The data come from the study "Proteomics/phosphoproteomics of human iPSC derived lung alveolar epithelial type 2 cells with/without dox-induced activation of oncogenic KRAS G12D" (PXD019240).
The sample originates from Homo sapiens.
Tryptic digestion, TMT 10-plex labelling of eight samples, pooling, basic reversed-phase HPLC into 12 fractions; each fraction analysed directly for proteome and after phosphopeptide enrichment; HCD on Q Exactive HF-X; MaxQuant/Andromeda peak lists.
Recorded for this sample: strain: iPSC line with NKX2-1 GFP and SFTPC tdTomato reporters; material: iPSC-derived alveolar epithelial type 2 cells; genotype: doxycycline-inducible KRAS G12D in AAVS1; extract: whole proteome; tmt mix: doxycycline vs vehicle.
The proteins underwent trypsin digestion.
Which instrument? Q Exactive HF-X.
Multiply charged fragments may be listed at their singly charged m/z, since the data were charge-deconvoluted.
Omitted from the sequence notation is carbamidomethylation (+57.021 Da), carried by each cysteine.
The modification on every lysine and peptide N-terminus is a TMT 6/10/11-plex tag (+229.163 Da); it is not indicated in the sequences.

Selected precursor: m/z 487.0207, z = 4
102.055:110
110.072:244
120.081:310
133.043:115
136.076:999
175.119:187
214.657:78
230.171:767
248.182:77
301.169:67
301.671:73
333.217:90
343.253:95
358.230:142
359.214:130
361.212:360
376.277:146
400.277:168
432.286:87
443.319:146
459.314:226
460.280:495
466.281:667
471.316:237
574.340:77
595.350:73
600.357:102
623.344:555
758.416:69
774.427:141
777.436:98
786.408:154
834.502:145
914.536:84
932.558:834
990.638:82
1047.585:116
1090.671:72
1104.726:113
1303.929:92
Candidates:
  MVYYLDPSSQKR (0.99)
Elemental formula: C82[13C]8H143N19[15N]2O24S | Precursor error: -0.4 ppm | Explained intensity: 54% | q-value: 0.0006 | Neutral mass: 1944.054 Da | Residues the ladder does not order: L5-D6, S8-K11
Ions assigned: 136.076 -> imm Y | 175.119 -> y1 | 230.171 -> whole tag | 333.217 -> a1 | 361.212 -> b1 | 432.286 -> a2 | 460.280 -> b2 | 466.281 -> y6++ | 595.350 -> a3 | 623.344 -> b3 | 758.416 -> a4 | 786.408 -> b4 | 834.502 -> y5 | 914.536 -> y6-NH3